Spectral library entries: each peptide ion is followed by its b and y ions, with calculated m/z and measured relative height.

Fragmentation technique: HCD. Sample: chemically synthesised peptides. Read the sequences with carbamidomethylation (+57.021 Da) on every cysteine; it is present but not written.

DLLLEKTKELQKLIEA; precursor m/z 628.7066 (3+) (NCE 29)
[219.098] 14 = y2
[229.118] 100 = b2
[332.182] 7 = y3
[342.202] 57 = b3
[351.213] 1 = y6^2+
[407.755] 2 = y7^2+
[445.266] 2 = y4
[455.286] 10 = b4
[472.277] 2 = y8^2+
[535.808] 7 = b9^2+
[536.324] 6 = y9^2+
[573.361] 8 = y5
[584.329] 5 = b5
[586.848] 6 = y10^2+
[650.895] 19 = y11^2+
[656.380] 3 = b11^2+
[701.419] 9 = y6
[712.424] 2 = b6
[715.417] 44 = y12^2+
[720.427] 8 = b12^2+
[771.959] 85 = y13^2+
[776.969] 20 = b13^2+
[813.472] 3 = b7
[814.503] 7 = y7
[828.501] 73 = y14^2+
[833.511] 32 = b14^2+
[898.032] 13 = b15^2+
[941.567] 2 = b8
[943.546] 5 = y8
[1070.609] 1 = b9
[1071.641] 1 = y9
[1172.688] 2 = y10
[1183.693] 1 = b10

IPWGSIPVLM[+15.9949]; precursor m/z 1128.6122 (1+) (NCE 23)
[166.053] 1 = y1
[211.144] 1 = b2
[279.137] 3 = y2
[397.223] 1 = b3
[454.245] 1 = b4
[475.258] 100 = y4
[541.277] 9 = b5
[588.343] 4 = y5
[654.361] 80 = b6
[675.375] 2 = y6
[732.396] 6 = y7
[751.414] 2 = b7
[850.482] 22 = b8
[918.475] 9 = y8
[963.566] 37 = b9
[1015.528] 9 = y9

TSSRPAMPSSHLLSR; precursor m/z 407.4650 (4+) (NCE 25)
[175.119] 1 = y1
[189.087] 9 = b2
[262.151] 2 = y2
[299.503] 7 = y8^3+
[300.659] 3 = b6^2+
[313.193] 7 = y5^2+
[356.709] 2 = y6^2+
[366.179] 2 = b7^2+
[375.235] 17 = y3
[400.225] 6 = y7^2+
[448.751] 47 = y8^2+
[480.258] 66 = y13^3+
[488.319] 23 = y4
[509.268] 100 = y14^3+
[514.271] 5 = y9^2+
[598.316] 3 = y11^2+
[600.310] 17 = b6
[625.378] 8 = y5
[712.410] 9 = y6
[731.350] 5 = b7
[799.442] 8 = y7
[896.495] 8 = y8

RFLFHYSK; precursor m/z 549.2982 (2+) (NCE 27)
[147.113] 99 = y1
[234.145] 69 = y2
[341.171] 5 = y5^2+
[351.198] 60 = b5^2+
[397.208] 49 = y3
[417.261] 5 = b3
[432.729] 46 = b6^2+
[476.245] 100 = b7^2+
[534.267] 24 = y4
[564.329] 39 = b4
[681.336] 5 = y5
[701.388] 91 = b5
[864.452] 58 = b6
[941.488] 10 = y7

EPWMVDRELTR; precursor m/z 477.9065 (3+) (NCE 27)
[175.119] 5 = y1
[276.167] 2 = y2
[337.701] 12 = y5^2+
[389.251] 2 = y3
[395.214] 32 = y6^2+
[444.749] 82 = y7^2+
[510.269] 92 = y8^2+
[603.308] 100 = y9^2+
[651.835] 2 = y10^2+

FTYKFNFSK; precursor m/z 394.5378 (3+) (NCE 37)
[147.113] 57 = y1
[234.145] 100 = y2
[249.123] 9 = b2
[321.666] 1 = y5^2+
[381.213] 65 = y3
[385.713] 10 = y6^2+
[467.245] 4 = y7^2+
[495.256] 47 = y4
[540.282] 7 = b4
[642.325] 81 = y5
[687.350] 2 = b5
[770.420] 39 = y6
[801.393] 1 = b6
[933.483] 3 = y7